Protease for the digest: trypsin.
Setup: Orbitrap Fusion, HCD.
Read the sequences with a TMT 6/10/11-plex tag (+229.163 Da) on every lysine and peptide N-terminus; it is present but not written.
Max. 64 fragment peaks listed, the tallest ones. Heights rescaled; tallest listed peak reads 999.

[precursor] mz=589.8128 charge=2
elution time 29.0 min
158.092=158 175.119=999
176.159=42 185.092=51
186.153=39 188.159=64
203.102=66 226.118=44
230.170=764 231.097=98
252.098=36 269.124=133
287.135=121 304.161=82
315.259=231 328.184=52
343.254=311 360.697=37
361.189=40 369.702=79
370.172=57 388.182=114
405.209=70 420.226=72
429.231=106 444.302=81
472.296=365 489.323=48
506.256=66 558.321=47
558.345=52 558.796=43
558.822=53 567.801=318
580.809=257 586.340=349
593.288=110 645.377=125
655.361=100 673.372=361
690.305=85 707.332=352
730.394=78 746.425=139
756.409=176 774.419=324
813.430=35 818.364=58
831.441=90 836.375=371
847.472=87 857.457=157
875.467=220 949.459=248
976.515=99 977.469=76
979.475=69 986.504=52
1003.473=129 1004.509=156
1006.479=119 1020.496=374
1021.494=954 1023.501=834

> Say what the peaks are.
158.092 is y_1-17, 175.119 is y_1, 185.092 is internal TT-18, 203.102 is internal TT, 230.170 is intact tag, 231.097 is internal TE, 287.135 is y_2-17, 304.161 is y_2, 315.259 is a_1, 343.254 is b_1, 388.182 is y_3-17, 405.209 is y_3, 444.302 is a_2, 472.296 is b_2, 506.256 is y_4, 558.345 is a_3, 580.809 is precursor-18^2, 586.340 is b_3, 593.288 is y_5, 645.377 is a_4, 655.361 is b_4-18, 673.372 is b_4, 690.305 is y_6-17, 707.332 is y_6, 746.425 is a_5, 756.409 is b_5-18, 774.419 is b_5, 818.364 is y_7-18, 836.375 is y_7, 847.472 is a_6, 857.457 is b_6-18, 875.467 is b_6, 976.515 is a_7, 986.504 is b_7-18, 1004.509 is b_7

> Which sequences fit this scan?
LENSTTER (prob. 0.99)

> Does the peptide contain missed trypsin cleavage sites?
No.